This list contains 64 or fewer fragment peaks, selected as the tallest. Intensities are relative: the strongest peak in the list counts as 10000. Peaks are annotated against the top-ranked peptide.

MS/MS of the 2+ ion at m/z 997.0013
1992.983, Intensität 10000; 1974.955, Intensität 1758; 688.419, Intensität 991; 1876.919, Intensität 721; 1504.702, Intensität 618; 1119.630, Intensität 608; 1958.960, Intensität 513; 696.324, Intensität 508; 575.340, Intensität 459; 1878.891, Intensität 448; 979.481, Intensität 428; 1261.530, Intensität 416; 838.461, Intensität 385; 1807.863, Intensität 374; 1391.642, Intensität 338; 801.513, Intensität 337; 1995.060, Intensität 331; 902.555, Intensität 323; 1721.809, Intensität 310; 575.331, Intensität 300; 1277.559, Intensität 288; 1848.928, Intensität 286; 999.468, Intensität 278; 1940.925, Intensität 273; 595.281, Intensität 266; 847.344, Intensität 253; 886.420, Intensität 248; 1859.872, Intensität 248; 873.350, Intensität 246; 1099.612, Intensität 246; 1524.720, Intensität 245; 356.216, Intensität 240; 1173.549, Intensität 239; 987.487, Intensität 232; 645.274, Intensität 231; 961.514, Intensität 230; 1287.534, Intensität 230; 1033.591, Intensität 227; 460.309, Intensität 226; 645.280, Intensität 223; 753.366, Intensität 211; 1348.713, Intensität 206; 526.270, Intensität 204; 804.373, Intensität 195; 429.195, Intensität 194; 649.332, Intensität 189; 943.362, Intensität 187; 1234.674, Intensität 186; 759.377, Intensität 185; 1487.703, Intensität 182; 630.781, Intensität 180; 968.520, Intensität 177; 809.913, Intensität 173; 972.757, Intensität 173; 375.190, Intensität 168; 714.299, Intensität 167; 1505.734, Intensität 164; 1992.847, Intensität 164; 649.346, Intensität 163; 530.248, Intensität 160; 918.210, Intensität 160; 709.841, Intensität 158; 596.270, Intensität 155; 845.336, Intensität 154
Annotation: 460.309 is y4+, 575.340 is y5+, 688.419 is y6+, 801.513 is y7+, 902.555 is y8+, 1033.591 is y9+, 1234.674 is y11+, 1348.713 is y12+, 429.195 is b4+, 530.248 is b5+, 645.274 is b6+, 873.350 is b8+, 943.362 is b9-NH3+, 1287.534 is b12-H2O+, 1992.983 is parent+
Rank 1: LAEDTDNNSMTILN[Deamidated]SLLK
How sure: 90%
Modified residues: deamidation on N14; Chemical formula: C83H141N21O33S; Share of listed intensity explained: 48%; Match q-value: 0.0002; Precursor neutral mass: 1991.988 Da

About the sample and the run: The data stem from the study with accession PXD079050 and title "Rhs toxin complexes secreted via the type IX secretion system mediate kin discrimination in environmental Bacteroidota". Sample organism: Chryseobacterium nematophagum. Digest: trypsin. The experiment used timsTOF HT as its mass spectrometer.